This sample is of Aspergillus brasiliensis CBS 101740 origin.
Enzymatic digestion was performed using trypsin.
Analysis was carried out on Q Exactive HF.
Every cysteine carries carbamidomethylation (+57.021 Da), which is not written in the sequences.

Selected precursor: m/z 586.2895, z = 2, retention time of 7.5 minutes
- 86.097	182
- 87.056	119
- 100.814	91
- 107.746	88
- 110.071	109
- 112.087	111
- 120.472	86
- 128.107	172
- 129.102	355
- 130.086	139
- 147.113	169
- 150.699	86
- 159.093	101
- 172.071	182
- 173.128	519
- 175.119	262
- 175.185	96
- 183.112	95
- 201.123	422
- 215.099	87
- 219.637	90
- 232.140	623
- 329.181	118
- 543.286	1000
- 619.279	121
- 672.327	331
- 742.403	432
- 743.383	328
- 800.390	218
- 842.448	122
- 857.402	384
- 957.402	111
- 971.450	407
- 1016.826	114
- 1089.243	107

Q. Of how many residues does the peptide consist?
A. Peptide length = 12 residues.

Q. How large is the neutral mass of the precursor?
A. Mass (neutral) 1170.564 Da, computed as (m/z − 1.00728) × 2.

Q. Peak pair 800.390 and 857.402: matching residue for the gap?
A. Gap: 57.012 | Match: glycine (G) | Residue mass: 57.021

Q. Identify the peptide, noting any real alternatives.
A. VTNGGAEPVDGR
Probability: 0.99

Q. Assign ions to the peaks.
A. 543.29: y5, 232.14: y2, 173.13: a2, 201.12: b2, 971.45: y10, 857.40: y9, 672.33: y6, 175.12: y1, 800.39: y8, 172.07: int(NG), 87.06: immonium N, 112.09: immonium R-NH3, 183.11: b2-H2O

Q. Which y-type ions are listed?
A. y1, y2, y5, y6, y8, y9 and y10.